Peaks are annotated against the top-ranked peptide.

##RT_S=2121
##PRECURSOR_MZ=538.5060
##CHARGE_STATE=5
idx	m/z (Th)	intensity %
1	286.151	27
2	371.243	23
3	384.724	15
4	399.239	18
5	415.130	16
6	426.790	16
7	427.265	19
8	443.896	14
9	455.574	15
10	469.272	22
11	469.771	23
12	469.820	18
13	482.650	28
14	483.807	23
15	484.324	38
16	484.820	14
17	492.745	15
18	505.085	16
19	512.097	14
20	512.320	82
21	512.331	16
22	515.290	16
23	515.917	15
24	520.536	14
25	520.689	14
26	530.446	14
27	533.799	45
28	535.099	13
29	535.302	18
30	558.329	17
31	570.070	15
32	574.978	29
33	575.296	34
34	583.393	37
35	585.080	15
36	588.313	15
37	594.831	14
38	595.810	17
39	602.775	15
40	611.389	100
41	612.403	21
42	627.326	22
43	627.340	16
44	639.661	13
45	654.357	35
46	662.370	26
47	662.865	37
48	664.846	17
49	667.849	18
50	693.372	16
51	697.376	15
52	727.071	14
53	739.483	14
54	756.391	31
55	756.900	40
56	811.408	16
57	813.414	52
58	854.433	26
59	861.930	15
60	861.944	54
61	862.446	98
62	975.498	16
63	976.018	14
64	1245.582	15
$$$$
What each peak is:
286.151 b2
371.243 a3
399.239 b3
427.265 b7^2+
469.272 y7^2+
469.771 y7^2+ isotope
483.807 b8^2+
484.324 a4
512.320 b4
533.799 y8^2+
535.099 precursor-17^5+
535.302 precursor-17^5+ isotope
583.393 a5
611.389 b5
662.370 y10^2+
693.372 y17^3+
739.483 b6
756.391 y12^2+
756.900 y12^2+ isotope
813.414 y13^2+
861.944 y14^2+
862.446 y14^2+ isotope
975.498 y16^2+
Candidate peptides:
1. [Acetyl]-SRLIVKNLPNGMKEERFRQLFA (very high, 99%)
Modifications: acetylation on the N-terminus | Monoisotopic mass: 2687.4694 Da | Error: +9.0 ppm | Bonds covered: 12 of 21 | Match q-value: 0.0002 | From protein: Probable RNA-binding protein 19 (Rbm19, Q8R3C6) | Neutral mass: 2687.494 Da

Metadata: The sample was prepared from Mus musculus. Recorded for this sample: material: liver; extract: endogenous peptide extract. The peptides were measured without protease digestion. For these measurements the instrument was timsTOF HT.